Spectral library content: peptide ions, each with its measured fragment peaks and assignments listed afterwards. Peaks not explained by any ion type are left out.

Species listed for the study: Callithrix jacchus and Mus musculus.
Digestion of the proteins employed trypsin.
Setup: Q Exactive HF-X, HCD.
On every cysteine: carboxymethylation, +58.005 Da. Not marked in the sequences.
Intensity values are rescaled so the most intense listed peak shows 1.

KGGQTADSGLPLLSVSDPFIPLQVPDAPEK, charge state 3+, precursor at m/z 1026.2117
211.144 0.179 = LP internal
217.133 0.177 = PF-CO internal
226.119 0.046 = b3-NH3+
227.103 0.069 = PE internal
245.129 0.322 = PF internal
284.124 0.054 = PDA internal
324.228 0.102 = LPL internal
339.202 0.240 = PLQ internal
358.214 0.097 = PFI internal
360.154 0.056 = DPF internal
373.209 0.193 = y3+
438.271 0.150 = PLQV internal
444.246 0.174 = y4+
506.755 0.075 = b11++
547.300 0.060 = y10++
638.317 0.052 = y6-H2O+
654.349 0.047 = b14-H2O++
656.325 0.664 = y6+
658.320 0.085 = b7+
755.394 0.135 = y7+
897.435 0.057 = b10-H2O+
915.452 0.602 = b10+
983.511 0.048 = b20-H2O++
1093.588 1.000 = y10+
1125.595 0.179 = b12+
1206.672 0.065 = y11+
1238.671 0.149 = b13+
1307.695 0.056 = b14-H2O+
1325.702 0.046 = b14+
1353.734 0.052 = y12+
1424.776 0.062 = b15+
1450.793 0.273 = y13+
1511.811 0.054 = b16+
1565.804 0.055 = y14+
1626.832 0.209 = b17+
1652.853 0.084 = y15+
1984.041 0.075 = b20+
P(correct): 0.99

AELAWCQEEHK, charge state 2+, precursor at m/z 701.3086
101.071 0.139 = imm. Q
102.055 0.195 = imm. E
110.071 0.329 = imm. H
129.102 0.466 = y1-H2O+
130.086 0.101 = y1-NH3+
147.113 0.169 = y1+
157.133 0.126 = LA-CO internal
159.092 0.183 = imm. W
173.092 0.361 = a2+
185.129 0.181 = LA internal
201.087 1.000 = b2+
215.139 0.072 = EL-CO internal
243.134 0.079 = EL internal
266.161 0.106 = y2-H2O+
284.171 0.234 = y2+
296.158 0.062 = b3-H2O+
314.171 0.595 = b3+
385.209 0.137 = b4+
395.204 0.113 = y3-H2O+
542.256 0.090 = y4+
670.314 0.087 = y5+
831.328 0.326 = y6+
1017.404 0.448 = y7+
1088.442 0.298 = y8+
P(correct): 0.99

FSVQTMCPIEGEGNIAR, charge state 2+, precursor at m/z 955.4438
175.119 0.757 = y1+
235.107 0.273 = b2+
316.165 0.221 = b3-H2O+
528.269 0.250 = y10++
530.305 0.194 = y5+
716.367 0.445 = y7+
845.408 0.249 = y8+
1055.545 0.901 = y10+
1056.552 1.000 = y10+ isotope
1216.567 0.519 = y11+
1347.596 0.310 = y12+
1348.600 0.399 = y12+ isotope
1448.646 0.220 = y13+
P(correct): 0.99

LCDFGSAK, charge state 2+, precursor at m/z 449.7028
84.081 0.374 = imm. K-NH3
86.097 1.000 = imm. L/I
88.040 0.023 = imm. D
120.081 0.089 = imm. F
129.102 0.210 = y1-H2O+
130.086 0.156 = y1-NH3+
147.112 0.161 = y1+
218.150 0.043 = y2+
247.110 0.241 = a2+
305.183 0.030 = y3+
362.201 0.028 = y4+
509.272 0.031 = y5+
624.296 0.081 = y6+
P(correct): 0.99